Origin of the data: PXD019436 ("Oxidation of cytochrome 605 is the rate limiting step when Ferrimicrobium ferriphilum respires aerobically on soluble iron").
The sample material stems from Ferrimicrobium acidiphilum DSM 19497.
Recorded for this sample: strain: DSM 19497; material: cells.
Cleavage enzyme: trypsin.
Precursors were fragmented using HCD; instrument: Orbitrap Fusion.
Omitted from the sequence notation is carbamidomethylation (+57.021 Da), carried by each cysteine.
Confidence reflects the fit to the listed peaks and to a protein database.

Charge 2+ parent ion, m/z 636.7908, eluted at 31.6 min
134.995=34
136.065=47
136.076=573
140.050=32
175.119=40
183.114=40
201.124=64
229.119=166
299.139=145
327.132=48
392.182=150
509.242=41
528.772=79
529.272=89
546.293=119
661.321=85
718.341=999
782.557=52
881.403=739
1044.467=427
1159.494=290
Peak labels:
175.119	y1 +R
546.293	y4 +EEL
661.321	y5 +D
718.341	y6 +G
881.403	y7 +Y
1044.467	y8 +Y
1159.494	y9 +D
229.119	b2 +LD
392.182	b3 +Y
201.124	a2
299.139	internal YY-CO
327.132	internal YY
136.076	imm(Y)
Proposed sequence: LDYYGDEELR
ID confidence: confident, 99%
Alternative assignments: none in contention
Modifications: none | Mass error: +0.0 ppm | Explained intensity: 90% | Backbone bonds with an ion: 7 of 9 | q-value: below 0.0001 | From protein: Holliday junction branch migration complex subunit RuvB (ruvB, A0A0D8FXB2)